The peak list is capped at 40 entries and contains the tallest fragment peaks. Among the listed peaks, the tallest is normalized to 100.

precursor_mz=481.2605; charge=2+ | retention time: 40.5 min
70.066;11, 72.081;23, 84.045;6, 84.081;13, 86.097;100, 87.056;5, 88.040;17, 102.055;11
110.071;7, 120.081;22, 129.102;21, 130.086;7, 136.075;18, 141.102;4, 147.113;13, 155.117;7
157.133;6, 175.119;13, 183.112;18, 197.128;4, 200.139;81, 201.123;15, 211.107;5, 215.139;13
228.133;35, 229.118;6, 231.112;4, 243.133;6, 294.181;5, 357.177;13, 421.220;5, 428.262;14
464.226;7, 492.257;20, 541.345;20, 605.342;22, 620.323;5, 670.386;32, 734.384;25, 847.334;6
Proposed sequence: NLEIAVM[Oxidation]R [0.99]
Mods: oxidation on M7
Molecular formula: C40H72N12O13S
Precursor mass error: +0.2 ppm
Intensity explained: 68%
Backbone bonds with an ion: 5 of 7
Organism: Nasonia vitripennis
Measured neutral mass: 960.506 Da
Assignments:
70.066;11 (n/a), 72.081;23 (immonium V), 84.045;6 (immonium E-H2O), 84.081;13 (n/a), 86.097;100 (immonium L/I), 87.056;5 (a1), 88.040;17 (n/a), 102.055;11 (immonium E)
110.071;7 (n/a), 120.081;22 (n/a), 129.102;21 (n/a), 130.086;7 (n/a), 136.075;18 (n/a), 141.102;4 (n/a), 147.113;13 (n/a), 155.117;7 (n/a)
157.133;6 (n/a), 175.119;13 (y1), 183.112;18 (n/a), 197.128;4 (n/a), 200.139;81 (a2), 201.123;15 (n/a), 211.107;5 (b2-NH3), 215.139;13 (internal LE-CO)
228.133;35 (b2), 229.118;6 (n/a), 231.112;4 (n/a), 243.133;6 (internal LE), 294.181;5 (n/a), 357.177;13 (b3), 421.220;5 (y3), 428.262;14 (y4-CH4SO)
464.226;7 (n/a), 492.257;20 (y4), 541.345;20 (y5-CH4SO), 605.342;22 (y5), 620.323;5 (n/a), 670.386;32 (y6-CH4SO), 734.384;25 (y6), 847.334;6 (n/a)

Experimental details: The sample analysed here came from Nasonia vitripennis. Enzyme used for proteolysis: trypsin. Instrument used: Q Exactive HF.